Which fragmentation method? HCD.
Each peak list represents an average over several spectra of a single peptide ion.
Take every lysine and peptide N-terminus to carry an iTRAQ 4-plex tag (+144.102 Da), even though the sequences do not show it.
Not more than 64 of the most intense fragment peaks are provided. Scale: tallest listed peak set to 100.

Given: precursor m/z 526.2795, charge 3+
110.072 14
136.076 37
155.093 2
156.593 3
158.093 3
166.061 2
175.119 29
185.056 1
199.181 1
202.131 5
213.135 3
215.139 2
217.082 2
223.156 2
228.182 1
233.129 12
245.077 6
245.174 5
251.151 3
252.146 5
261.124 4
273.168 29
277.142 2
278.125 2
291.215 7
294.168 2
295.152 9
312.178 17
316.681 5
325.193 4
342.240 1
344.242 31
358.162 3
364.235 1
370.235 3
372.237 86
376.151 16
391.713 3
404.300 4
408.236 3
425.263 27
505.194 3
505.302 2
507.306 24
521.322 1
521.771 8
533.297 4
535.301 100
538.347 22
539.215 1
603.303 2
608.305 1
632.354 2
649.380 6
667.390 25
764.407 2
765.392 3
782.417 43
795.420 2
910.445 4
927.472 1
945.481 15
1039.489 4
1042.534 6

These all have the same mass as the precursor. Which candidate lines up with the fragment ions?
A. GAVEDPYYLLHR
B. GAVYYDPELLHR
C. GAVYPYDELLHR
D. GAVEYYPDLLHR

(C)
The counts of b and y ions that match are 11 for A, 16 for B, 21 for C and 11 for D.

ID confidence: 0.99
Matched peaks: {"535.30": "b4", "372.24": "b3", "782.42": "y6", "136.08": "immonium Y", "344.24": "a3", "175.12": "y1", "273.17": "b2", "425.26": "y3", "667.39": "y5", "507.31": "a4", "538.35": "y4", "312.18": "y2", "376.15": "int(PYD)", "945.48": "y7", "110.07": "immonium H", "233.13": "int(YP-CO)", "295.15": "y2-NH3", "521.77": "y8++", "649.38": "y5-H2O", "1042.53": "y8", "245.08": "int(DE)", "245.17": "a2", "202.13": "b1", "910.45": "b7", "1039.49": "b8", "325.19": "y5-H2O++", "261.12": "int(YP)", "251.15": "int(LH)", "158.09": "y1-NH3", "408.24": "y3-NH3", "156.59": "y2++", "505.19": "int(PYDE)", "765.39": "y6-NH3", "213.14": "y3++", "358.16": "int(DEL)", "391.71": "y6++", "764.41": "y6-H2O", "795.42": "b6", "603.30": "y9++", "294.17": "y2-H2O", "217.08": "int(DE-CO)", "632.35": "b5", "223.16": "int(LH-CO)", "539.22": "int(YPYD)", "521.32": "y4-NH3", "927.47": "y7-H2O", "364.24": "int(LLH)"}